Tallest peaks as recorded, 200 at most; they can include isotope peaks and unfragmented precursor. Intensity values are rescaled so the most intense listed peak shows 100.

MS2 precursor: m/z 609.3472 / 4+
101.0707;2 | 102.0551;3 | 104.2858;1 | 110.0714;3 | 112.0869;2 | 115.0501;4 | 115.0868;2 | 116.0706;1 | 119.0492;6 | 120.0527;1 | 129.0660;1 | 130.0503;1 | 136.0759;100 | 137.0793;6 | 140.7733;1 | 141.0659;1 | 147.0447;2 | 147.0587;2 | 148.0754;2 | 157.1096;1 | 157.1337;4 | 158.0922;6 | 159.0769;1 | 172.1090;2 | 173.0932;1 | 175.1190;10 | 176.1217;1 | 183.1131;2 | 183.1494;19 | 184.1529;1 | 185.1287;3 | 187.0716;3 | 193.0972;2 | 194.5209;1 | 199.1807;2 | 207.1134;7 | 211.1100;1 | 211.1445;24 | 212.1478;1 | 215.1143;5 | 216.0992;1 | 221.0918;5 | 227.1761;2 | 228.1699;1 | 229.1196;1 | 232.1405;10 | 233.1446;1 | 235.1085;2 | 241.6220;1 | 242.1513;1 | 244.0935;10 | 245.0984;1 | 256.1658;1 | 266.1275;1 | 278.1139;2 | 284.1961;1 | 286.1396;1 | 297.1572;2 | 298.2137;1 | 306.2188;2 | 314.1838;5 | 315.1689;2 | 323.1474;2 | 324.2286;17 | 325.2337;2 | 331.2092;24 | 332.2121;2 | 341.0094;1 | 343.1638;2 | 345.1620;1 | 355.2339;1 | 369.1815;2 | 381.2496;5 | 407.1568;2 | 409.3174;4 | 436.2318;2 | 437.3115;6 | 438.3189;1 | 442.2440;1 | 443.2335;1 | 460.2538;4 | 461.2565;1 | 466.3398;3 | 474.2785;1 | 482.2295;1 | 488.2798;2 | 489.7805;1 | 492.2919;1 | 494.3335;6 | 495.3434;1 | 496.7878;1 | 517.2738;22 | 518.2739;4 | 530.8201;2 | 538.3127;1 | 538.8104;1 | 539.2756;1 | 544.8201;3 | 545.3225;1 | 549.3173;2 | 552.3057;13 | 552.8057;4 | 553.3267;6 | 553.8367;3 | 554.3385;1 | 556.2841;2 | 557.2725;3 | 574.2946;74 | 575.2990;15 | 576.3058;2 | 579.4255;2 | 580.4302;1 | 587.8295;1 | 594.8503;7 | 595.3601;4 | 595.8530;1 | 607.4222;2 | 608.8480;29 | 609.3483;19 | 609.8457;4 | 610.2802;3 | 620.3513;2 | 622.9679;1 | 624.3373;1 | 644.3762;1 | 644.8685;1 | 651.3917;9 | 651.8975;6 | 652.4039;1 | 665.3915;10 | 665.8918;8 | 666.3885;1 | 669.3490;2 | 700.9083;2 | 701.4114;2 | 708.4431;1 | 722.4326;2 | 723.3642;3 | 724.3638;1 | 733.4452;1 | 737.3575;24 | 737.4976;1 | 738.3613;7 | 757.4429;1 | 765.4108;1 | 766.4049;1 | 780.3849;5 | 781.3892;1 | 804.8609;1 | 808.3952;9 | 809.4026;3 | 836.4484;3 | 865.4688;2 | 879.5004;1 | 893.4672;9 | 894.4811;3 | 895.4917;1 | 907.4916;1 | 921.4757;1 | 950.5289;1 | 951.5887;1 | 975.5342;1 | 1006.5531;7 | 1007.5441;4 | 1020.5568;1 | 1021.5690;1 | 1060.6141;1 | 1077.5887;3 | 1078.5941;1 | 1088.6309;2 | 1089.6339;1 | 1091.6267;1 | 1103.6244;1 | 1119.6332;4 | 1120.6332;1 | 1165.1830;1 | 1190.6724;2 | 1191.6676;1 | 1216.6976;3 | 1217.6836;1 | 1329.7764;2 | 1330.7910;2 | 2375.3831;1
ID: LPILGIC(+71.04)LGHQLIALAYGGEVGR
Estimated probability: 70%
Lower-ranked matches: other 30%
Precursor neutral mass: 2433.360 Da
Fragment assignments: immonium Y 136.0759, y6 574.2946, y7 737.3575, b2 211.1445, y3 331.2092, y5 517.2738, a2 183.1494, precursor++++ 609.3483, b3 324.2286, y6 M+1 575.2990, b12++ 665.3915, GGE internal 244.0935, y1 175.1190, y2 232.1405, y8 808.3952, b12++ M+1 665.8918, y7 M+1 738.3613, AY-CO internal 207.1134, b4 437.3115, immonium Y M+1 137.0793, y1-NH3 158.0922, b5 494.3335, y2-NH3 215.1143, PILG internal 381.2496, y3-NH3 314.1838, YG internal 221.0918, GG internal 115.0501, a4 409.3174, y4 460.2538, y5 M+1 518.2739, IA-CO internal 157.1337, IA internal 185.1287, GE internal 187.0716, y8 M+1 809.4026, immonium H 110.0714, a5 466.3398, b11 1216.6976, y6-NH3 557.2725, b10++ 544.8201, immonium E 102.0551, y3 M+1 332.2121, LGHQ internal 436.2318, b6 607.4222, AY internal 235.1085, immonium Q 101.0707, immonium R-NH3 112.0869, GGEV internal 343.1638, b10 1088.6309, GHQ internal 323.1474, b3 M+1 325.2337, YGGE internal 407.1568, IL-CO internal 199.1807, y6 M+2 576.3058, YG-CO internal 193.0972, b12 1329.7764, YGG internal 278.1139, IL internal 227.1761, y7++ 369.1815, b12 M+1 1330.7910, a6 579.4255, y6-H2O 556.2841, b3-H2O 306.2188, GEV internal 286.1396, b2 M+1 212.1478, b10++ M+1 545.3225, b12++ M+2 666.3885, QL internal 242.1513, a2 M+1 184.1529, HQ internal 266.1275, y21-H2O++ 1103.6244, ALA internal 256.1658, GE-CO internal 159.0769, EV internal 229.1196, b4 M+1 438.3189, EV-H2O internal 211.1100, QLI internal 355.2339, y9 921.4757, GIC(+71.04) internal 345.1620, y4-H2O 442.2440, LIA internal 298.2137, b14++ 757.4429, b10 M+1 1089.6339, precursor++ 1217.6836, y2 M+1 233.1446, a6 M+1 580.4302, ILG internal 284.1961, HQLI internal 492.2919, y4 M+1 461.2565, GGE internal M+1 245.0984, y1-H2O 157.1096, y1 M+1 176.1217

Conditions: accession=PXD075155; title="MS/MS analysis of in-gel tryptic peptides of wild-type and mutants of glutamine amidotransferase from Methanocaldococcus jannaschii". The sample comes from Methanocaldococcus jannaschii. Recorded for this sample: material: purified recombinant glutamine amidotransferase, in-gel tryptic peptides; genotype: D110N substitution. Peptides were produced with trypsin as the protease. The instrument used was Q Exactive HF.